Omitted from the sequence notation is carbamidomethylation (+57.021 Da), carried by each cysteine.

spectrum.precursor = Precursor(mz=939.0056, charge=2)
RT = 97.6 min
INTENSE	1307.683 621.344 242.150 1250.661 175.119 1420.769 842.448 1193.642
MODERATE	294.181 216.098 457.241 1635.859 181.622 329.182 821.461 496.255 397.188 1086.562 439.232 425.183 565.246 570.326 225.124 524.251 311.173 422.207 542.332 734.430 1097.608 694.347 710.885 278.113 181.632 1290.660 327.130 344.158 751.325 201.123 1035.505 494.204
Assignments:
* 294.181 = y2
* 621.344 = y5
* 734.430 = y6
* 821.461 = y7
* 1193.642 = y10
* 1250.661 = y11
* 1307.683 = y12
* 1420.769 = y13
* 710.885 = y13^2+
* 1635.859 = y15
* 242.150 = b2
* 329.182 = b3
* 457.241 = b4
* 570.326 = b5
* 1290.660 = y12-NH3
* 225.124 = b2-NH3
* 311.173 = b3-H2O
* 439.232 = b4-H2O
* 542.332 = a5
* 201.123 = int. SL
* 216.098 = int. QS
* 344.158 = int. QSQ
Call: IQSQIGGPFQSLPMVFK [99%]
PTMs: none | Elemental formula: C87H137N21O23S | Explained intensity: 70% | Backbone bonds with an ion: 10 of 16 | Precursor neutral mass: 1875.997 Da | Order taken from the database: I1-Q2, P8-Q10, P13-V15, F16-K17

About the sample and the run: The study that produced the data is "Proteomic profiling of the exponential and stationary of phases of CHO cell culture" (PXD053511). Sample from Cricetulus griseus. Conditions of this sample: strain: CHO-K1GS (non-antibody producing); material: cell pellet; medium: CD FortiCHO with 4 mM L-glutamine; treatment: cycloheximide before harvest; dose: 100 µg/ml for 5 min; time: 96 h (exponential phase). Digestion enzyme: trypsin. Note that the data were acquired on Orbitrap Eclipse with HCD fragmentation.